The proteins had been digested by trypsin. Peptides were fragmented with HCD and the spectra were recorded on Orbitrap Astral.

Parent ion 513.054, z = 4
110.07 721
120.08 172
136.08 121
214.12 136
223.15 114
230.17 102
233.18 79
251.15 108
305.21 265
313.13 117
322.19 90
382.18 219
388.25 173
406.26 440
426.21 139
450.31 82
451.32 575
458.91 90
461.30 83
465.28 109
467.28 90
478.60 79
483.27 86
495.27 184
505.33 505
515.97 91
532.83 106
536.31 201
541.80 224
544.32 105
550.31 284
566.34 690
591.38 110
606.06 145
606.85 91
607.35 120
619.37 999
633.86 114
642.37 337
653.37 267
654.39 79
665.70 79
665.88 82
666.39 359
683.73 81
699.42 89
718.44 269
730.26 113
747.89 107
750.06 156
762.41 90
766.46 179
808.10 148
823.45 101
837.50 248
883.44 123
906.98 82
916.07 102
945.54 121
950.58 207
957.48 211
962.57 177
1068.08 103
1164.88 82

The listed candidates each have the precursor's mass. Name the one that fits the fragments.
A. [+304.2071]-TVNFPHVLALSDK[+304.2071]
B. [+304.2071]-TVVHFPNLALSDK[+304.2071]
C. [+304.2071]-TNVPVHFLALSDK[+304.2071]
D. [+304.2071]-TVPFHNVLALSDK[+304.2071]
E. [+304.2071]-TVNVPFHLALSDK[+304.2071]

Answer: E

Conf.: very strong
Fragment assignments:
110.07 → imm H
120.08 → imm F
214.12 → int(VN)
223.15 → int(HL-CO)
251.15 → int(HL)
305.21 → cleaved tag
322.19 → int(HLA)
382.18 → int(PFH)
406.26 → b1+
451.32 → y1+
467.28 → y6-NH3++
495.27 → int(PFHL)
505.33 → b2+
541.80 → b7-NH3++
544.32 → y7++
550.31 → b7++
566.34 → y2+
591.38 → a3+
606.85 → b8++
607.35 → b8++ isotope
619.37 → b3+
633.86 → b9-NH3++
642.37 → b9++
653.37 → y3+
666.39 → y9++
683.73 → parent+++
718.44 → b4+
766.46 → y4+
837.50 → y5+
945.54 → b6-NH3+
950.58 → y6+
962.57 → b6+